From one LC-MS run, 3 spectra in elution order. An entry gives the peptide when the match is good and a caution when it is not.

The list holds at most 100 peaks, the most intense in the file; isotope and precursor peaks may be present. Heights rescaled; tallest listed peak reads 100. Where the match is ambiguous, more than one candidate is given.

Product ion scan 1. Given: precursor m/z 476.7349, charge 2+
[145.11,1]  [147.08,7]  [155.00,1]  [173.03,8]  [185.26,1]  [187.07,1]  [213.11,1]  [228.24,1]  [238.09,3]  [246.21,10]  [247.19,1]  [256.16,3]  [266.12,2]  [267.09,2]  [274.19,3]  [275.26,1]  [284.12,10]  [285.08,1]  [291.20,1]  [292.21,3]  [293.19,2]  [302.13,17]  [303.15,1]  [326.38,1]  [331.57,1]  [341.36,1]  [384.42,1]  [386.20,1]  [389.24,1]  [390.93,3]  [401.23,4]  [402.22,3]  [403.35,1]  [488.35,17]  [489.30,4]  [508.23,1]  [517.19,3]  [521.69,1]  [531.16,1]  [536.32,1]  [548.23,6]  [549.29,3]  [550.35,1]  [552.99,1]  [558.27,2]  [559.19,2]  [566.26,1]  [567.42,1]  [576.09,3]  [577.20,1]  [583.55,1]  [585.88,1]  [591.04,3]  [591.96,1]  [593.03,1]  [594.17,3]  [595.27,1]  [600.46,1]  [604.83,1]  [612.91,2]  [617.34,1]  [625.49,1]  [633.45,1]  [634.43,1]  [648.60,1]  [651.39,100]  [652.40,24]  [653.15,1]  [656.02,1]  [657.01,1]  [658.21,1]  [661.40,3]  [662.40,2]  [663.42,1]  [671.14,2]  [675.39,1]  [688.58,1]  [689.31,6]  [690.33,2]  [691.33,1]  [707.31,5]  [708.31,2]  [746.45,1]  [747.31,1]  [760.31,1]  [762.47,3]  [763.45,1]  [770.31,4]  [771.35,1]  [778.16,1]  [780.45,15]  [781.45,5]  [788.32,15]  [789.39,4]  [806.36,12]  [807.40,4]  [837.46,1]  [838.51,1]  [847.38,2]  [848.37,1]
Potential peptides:
#1 N(+0.98)GEYEIVK: 0.95
Matched peaks: 147.08 [y1+], 173.03 [b2+], 246.21 [y2+], 274.19 [a3+], 284.12 [b3-H2O+], 302.13 [b3+], 488.35 [y4+], 489.30 [y4+ 13C], 594.17 [b5+], 595.27 [b5+ 13C], 651.39 [y5+], 652.40 [y5+ 13C], 689.31 [b6-H2O+], 690.33 [b6-H2O+ 13C], 707.31 [b6+], 708.31 [b6+ 13C], 762.47 [y6-H2O+], 780.45 [y6+], 781.45 [y6+ 13C], 788.32 [b7-H2O+], 806.36 [b7+], 807.40 [b7+ 13C]

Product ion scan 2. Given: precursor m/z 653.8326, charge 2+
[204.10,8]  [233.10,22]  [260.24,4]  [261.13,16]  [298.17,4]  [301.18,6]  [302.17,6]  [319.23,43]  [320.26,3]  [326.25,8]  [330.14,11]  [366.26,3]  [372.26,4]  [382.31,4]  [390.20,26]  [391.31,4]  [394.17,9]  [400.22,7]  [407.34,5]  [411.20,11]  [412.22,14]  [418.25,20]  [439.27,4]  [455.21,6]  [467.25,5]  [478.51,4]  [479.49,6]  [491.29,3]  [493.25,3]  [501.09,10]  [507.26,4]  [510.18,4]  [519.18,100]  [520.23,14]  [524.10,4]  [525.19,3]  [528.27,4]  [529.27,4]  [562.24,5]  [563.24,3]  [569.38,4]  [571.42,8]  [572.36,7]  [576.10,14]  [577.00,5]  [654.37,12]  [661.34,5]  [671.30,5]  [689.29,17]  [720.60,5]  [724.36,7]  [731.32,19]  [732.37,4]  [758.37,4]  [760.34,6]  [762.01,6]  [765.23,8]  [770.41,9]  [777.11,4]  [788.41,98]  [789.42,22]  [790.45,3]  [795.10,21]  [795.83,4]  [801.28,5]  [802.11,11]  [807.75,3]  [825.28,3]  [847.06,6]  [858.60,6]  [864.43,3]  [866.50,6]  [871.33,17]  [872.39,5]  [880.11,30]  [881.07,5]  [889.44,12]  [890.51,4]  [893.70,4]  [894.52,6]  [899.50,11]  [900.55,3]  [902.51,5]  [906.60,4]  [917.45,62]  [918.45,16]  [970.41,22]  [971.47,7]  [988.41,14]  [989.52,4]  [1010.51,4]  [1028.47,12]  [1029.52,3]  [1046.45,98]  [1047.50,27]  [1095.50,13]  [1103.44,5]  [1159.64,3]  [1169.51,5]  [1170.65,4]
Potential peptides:
#1 M(+15.99)IEEGLVTVN(+0.98)GK: 0.99
Matched peaks: 204.10 [y2+], 233.10 [a2+], 261.13 [b2+], 319.23 [y3+], 372.26 [b3-H2O+], 390.20 [b3+], 391.31 [b3+ 13C], 400.22 [y4-H2O+], 418.25 [y4+], 501.09 [b4-H2O+], 519.18 [b4+ or y5+], 576.10 [b5+], 577.00 [b5+ 13C], 671.30 [b6-H2O+], 689.29 [b6+], 731.32 [y7+], 732.37 [y7+ 13C], 770.41 [b7-H2O+ or y8-H2O+], 788.41 [y8+], 789.42 [y8+ 13C], 871.33 [b8-H2O+], 872.39 [b8-H2O+ 13C], 889.44 [b8+], 890.51 [b8+ 13C], 899.50 [y9-H2O+], 917.45 [y9+], 918.45 [y9+ 13C], 970.41 [b9-H2O+], 971.47 [b9-H2O+ 13C], 988.41 [b9+], 989.52 [b9+ 13C], 1028.47 [y10-H2O+], 1046.45 [y10+], 1047.50 [y10+ 13C], 1103.44 [b10+], 1159.64 [y11+]

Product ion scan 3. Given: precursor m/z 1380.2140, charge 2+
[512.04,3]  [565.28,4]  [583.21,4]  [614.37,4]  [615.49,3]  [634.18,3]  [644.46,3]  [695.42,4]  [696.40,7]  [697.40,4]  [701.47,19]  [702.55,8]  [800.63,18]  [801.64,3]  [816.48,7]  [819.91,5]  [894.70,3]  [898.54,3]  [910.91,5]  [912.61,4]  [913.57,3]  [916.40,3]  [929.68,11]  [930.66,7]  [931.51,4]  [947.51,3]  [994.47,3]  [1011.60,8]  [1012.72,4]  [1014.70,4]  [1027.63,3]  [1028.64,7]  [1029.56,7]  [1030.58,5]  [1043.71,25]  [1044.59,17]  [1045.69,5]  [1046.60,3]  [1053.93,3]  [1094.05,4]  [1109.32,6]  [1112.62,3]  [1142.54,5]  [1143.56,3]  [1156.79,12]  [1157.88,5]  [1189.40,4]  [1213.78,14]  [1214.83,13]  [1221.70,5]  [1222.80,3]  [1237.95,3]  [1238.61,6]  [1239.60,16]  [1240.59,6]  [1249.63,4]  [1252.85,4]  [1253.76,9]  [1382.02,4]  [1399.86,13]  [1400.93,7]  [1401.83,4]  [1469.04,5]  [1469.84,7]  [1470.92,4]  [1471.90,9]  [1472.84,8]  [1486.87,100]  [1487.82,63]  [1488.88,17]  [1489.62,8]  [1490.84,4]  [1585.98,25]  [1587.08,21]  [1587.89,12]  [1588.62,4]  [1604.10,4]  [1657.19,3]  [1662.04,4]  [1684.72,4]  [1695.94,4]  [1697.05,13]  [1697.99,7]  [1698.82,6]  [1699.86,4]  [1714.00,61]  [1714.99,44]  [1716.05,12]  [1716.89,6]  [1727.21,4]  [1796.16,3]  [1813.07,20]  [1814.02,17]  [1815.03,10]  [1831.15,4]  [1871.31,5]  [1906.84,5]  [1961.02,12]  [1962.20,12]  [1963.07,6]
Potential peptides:
#1 NN(+0.98)ANNAISFVQVSEGGLNEVSNILVR: 0.30
#2 NNAN(+0.98)NAISFVQVSEGGLNEVSNILVR: 0.25
#3 NNANN(+0.98)AISFVQVSEGGLNEVSNILVR: 0.20
#4 N(+0.98)NANNAISFVQVSEGGLNEVSNILVR: 0.10
Too few site-determining ions to place the modification firmly.
Matched peaks for the first candidate: 614.37 [y5+], 695.42 [b7-H2O+], 696.40 [b7-NH3+], 701.47 [y6+], 702.55 [y6+ 13C], 800.63 [y7+], 801.64 [y7+ 13C], 912.61 [y8-NH3+], 929.68 [y8+], 930.66 [y8+ 13C], 947.51 [b9+], 1028.64 [b10-H2O+], 1029.56 [b10-NH3+], 1030.58 [b10-NH3+ 13C], 1043.71 [y9+], 1044.59 [y9+ 13C], 1046.60 [b10+], 1156.79 [y10+], 1157.88 [y10+ 13C], 1213.78 [y11+], 1214.83 [y11+ 13C], 1252.85 [y12-H2O+], 1253.76 [y12-NH3+], 1399.86 [y13+], 1400.93 [y13+ 13C], 1469.84 [y14-NH3+], 1470.92 [y14-NH3+ 13C], 1471.90 [b14-H2O+], 1472.84 [b14-H2O+ 13C], 1486.87 [y14+], 1487.82 [y14+ 13C], 1585.98 [y15+], 1587.08 [y15+ 13C], 1695.94 [y16-H2O+], 1697.05 [y16-NH3+], 1697.99 [y16-NH3+ 13C], 1714.00 [y16+], 1714.99 [y16+ 13C], 1716.89 [b17+], 1813.07 [y17+], 1814.02 [y17+ 13C]

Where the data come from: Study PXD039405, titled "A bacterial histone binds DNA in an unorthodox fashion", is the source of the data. Experimental condition: organism: Bdellovibrio bacteriovorus; material: cells; extract: sucrose gradient top fraction (soluble cytosolic proteins); method: LTQ Orbitrap Velos, CID, 120 min stepped gradient. Digested with trypsin. Fragmentation mode: CID. The fragment scans are low resolution (about ±0.5 m/z).